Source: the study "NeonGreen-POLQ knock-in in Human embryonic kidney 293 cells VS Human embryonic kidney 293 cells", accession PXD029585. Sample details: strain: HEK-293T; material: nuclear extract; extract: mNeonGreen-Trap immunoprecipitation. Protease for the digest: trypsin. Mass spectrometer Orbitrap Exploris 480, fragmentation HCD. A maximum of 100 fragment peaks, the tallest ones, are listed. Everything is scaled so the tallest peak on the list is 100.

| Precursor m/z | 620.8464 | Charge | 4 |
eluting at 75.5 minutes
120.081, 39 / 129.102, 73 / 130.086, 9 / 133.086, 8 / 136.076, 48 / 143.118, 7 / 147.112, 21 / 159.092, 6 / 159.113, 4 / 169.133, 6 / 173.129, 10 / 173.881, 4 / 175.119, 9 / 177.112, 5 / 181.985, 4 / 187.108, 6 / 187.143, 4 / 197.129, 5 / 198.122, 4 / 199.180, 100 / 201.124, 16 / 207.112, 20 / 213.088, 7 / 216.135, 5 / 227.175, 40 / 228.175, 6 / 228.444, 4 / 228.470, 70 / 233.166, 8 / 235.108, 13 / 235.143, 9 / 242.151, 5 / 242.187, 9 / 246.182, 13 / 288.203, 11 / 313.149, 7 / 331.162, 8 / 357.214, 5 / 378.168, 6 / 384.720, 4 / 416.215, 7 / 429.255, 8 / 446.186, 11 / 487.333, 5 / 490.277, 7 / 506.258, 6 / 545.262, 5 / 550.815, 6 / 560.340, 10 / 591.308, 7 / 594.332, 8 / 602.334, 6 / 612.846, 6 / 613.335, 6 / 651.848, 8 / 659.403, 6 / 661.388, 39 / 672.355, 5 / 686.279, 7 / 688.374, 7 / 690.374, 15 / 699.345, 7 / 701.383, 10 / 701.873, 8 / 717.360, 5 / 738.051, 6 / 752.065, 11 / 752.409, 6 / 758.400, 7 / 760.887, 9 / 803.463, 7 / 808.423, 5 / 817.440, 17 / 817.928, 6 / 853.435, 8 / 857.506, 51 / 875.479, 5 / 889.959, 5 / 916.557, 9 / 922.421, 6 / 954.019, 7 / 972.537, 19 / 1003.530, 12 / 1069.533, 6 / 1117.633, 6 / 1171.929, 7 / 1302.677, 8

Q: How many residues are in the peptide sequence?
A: Residues: 22.

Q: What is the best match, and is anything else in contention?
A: LLSFLKDVYVDSKDPVSSLQVK [0.99]

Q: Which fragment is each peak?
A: Imm-F at 120.081; y1-18 at 129.102; y1-17 at 130.086; Imm-Y at 136.076; y1 at 147.112; internal VS-28 at 159.113; internal PV-28 at 169.133; internal LS-28 at 173.129; internal VS at 187.108; internal PV at 197.129; internal SK-18 at 198.122; a2 at 199.180; internal LS at 201.124; internal SF-28 at 207.112; internal DP at 213.088; internal SK at 216.135; b2 at 227.175; internal SF at 235.108; internal LQ at 242.151; internal LK at 242.187; y2 at 246.182; internal DSK-18 at 313.149; internal DSK at 331.162; y3-17 at 357.214; internal DVY at 378.168; internal SSLQ at 416.215; y8(2+) at 429.255; internal DSKD at 446.186; y4 at 487.333; internal KDVY at 506.258; y10(2+) at 550.815; y11(2+) at 594.332; y12(2+) at 651.848; y6 at 661.388; y13(2+) at 701.383; y20(3+) at 752.065; y8 at 857.506; y16(2+) at 889.959; b8 at 916.557; b17(2+) at 954.019; y9 at 972.537; y12 at 1302.677

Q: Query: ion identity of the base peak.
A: Peak at m/z 199.180, assigned a2: the first 2 residues (LL), charge 1+, minus CO.

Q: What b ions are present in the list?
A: b2, b8 and b17.